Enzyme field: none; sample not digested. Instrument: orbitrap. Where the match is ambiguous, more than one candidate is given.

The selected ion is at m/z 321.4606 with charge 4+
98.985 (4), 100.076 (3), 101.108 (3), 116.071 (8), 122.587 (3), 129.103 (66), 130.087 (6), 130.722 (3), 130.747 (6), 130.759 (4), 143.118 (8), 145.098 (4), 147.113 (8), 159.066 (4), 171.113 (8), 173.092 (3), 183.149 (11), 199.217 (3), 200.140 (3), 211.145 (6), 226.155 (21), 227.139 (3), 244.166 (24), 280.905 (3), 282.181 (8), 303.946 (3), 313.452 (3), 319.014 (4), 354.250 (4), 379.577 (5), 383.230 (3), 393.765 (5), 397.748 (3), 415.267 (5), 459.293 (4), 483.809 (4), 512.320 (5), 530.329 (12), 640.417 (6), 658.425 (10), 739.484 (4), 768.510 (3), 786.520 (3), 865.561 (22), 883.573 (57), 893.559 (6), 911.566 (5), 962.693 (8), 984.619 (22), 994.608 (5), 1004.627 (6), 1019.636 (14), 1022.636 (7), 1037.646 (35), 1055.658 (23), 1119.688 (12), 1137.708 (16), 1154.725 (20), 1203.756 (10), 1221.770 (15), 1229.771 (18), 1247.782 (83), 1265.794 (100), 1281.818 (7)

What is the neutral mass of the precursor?
1281.813 Da [(m/z − 1.00728) × 4].

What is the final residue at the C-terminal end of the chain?
Lysine, symbol K.

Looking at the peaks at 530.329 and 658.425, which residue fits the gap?
A residue mass of 128.095, that of lysine (K), matches the observed gap of 128.096.

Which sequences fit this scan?
KVATPKKASKPK
Confidence in the match: 99%

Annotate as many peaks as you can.
101.108 → a1
122.587 → y2(2+)
129.103 → y1-18
130.087 → y1-17
143.118 → int VA-28
145.098 → int AT-28
147.113 → y1
171.113 → int VA
173.092 → int AT
200.140 → int KA
211.145 → b2-17
226.155 → y2-18
227.139 → y2-17
244.166 → y2
282.181 → b3-17
354.250 → y3-18
379.577 → b11(3+)
383.230 → b4-17
393.765 → y7(2+)
415.267 → int KKAS
459.293 → y4
483.809 → y9-18(2+)
512.320 → y5-18
530.329 → y5
640.417 → y6-18
658.425 → y6
768.510 → y7-18
786.520 → y7
865.561 → y8-18
883.573 → y8
893.559 → b9-18
911.566 → b9
984.619 → y9
1022.636 → b10-17
1037.646 → y10-18
1055.658 → y10
1119.688 → b11-17
1137.708 → y11-17
1154.725 → y11

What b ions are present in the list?
b9 and b11.